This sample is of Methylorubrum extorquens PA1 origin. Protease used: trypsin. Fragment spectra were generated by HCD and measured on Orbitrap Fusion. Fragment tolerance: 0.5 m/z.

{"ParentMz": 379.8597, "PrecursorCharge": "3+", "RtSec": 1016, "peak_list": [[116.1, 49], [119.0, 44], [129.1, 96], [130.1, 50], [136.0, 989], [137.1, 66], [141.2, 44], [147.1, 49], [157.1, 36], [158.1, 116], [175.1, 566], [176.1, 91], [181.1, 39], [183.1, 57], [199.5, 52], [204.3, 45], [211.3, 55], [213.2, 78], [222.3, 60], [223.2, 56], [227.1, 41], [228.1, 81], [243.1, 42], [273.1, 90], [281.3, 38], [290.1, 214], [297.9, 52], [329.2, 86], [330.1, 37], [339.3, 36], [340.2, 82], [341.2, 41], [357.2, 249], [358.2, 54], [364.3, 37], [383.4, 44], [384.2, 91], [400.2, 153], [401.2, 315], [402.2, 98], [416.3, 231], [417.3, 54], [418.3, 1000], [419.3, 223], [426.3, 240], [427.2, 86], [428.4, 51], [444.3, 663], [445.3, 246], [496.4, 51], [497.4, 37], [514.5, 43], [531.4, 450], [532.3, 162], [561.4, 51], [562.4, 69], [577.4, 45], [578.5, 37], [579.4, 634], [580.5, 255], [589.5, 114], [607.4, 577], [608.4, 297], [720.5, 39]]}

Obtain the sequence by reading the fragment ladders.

The precursor appears at m/z 379.8597 with charge 3+; its neutral mass is 1136.557 Da.

y ladder, read from the C-terminal end, beginning with water plus a proton (19.018):
y1 175.1: +156.1 = R
y2 290.1: +115.0 = D
y3 418.3: +128.2 = K/Q
y4 531.4: +113.1 = L/I
Between the last y ion and the whole peptide (MH+): 606.2 = residues not identified by this step

b ladder from the N-terminus, baseline proton = 1.007:
b2 228.1: +227.1 = a gap that may be A + R, or K/Q + V, or L/I + N (this step gives no order)
b3 357.2: +129.1 = E
b4 444.3: +87.1 = S
b5 607.4: +163.1 = Y
b6 720.5: +113.1 = L/I
Beyond the last b ion, up to the whole peptide (MH+, less water): 399.1 = residues not identified by this step

Partial sequence: [227.1]ESYL(K/Q)DR. Leu and Ile weigh the same, so both are written L.

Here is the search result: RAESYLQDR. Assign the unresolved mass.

227.1: RA, 227.138 by calculation
Calculated mass 1136.557 Da; observed 1136.557 Da.

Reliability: near certain, 99%
Assigned peaks:
* 129.1 = a1
* 136.0 = immonium Y
* 158.1 = y1-NH3
* 175.1 = y1
* 228.1 = b2
* 273.1 = y2-NH3
* 290.1 = y2
* 329.2 = a3
* 340.2 = b3-NH3
* 357.2 = b3
* 358.2 = b3 13C
* 400.2 = y3-H2O
* 418.3 = y3
* 419.3 = y3 13C
* 426.3 = b4-H2O
* 427.2 = b4-H2O 13C
* 444.3 = b4
* 445.3 = b4 13C
* 531.4 = y4
* 532.3 = y4 13C
* 607.4 = b5
* 608.4 = b5 13C
* 720.5 = b6